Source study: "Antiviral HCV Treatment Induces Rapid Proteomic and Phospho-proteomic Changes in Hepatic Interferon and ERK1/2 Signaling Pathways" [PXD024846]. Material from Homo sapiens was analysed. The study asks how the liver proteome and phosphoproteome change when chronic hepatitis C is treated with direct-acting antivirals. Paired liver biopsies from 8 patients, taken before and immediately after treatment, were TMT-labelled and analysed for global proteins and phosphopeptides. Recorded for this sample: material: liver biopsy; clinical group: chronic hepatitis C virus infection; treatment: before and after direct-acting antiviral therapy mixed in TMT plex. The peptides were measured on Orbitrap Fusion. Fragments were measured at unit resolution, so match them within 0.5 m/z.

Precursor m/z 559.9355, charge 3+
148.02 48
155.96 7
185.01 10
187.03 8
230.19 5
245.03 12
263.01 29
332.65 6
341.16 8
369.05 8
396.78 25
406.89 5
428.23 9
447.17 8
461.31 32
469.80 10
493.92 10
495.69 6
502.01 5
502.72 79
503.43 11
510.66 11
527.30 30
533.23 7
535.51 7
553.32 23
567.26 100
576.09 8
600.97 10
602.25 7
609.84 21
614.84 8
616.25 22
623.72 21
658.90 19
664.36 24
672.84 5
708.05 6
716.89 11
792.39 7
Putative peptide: [TMT6plex]-VVVHQET[Phospho]EIADE
Chance of being right: 99%
Alternative assignments: -
Modified residues: a TMT 6/10/11-plex tag on the N-terminus and phosphorylation on T7
Theoretical neutral mass: 1676.7861 Da
Explained intensity: 64%
Bond coverage: 8 of 11
Protein match: Protein 4.1 (EPB41, P11171)
Position in protein: 853-864
Annotation: 148.02 -> y1; 263.01 -> y2; 447.17 -> y4; 428.23 -> b2; 664.36 -> b4; 332.65 -> b4(2+); 792.39 -> b5; 396.78 -> b5(2+); 461.31 -> b6(2+); 616.25 -> b8(2+); 672.84 -> b9(2+); 245.03 -> y2-H2O; 502.72 -> b7-H3PO4(2+); 567.26 -> b8-H3PO4(2+); 623.72 -> b9-H3PO4(2+); 716.89 -> b11-H3PO4(2+)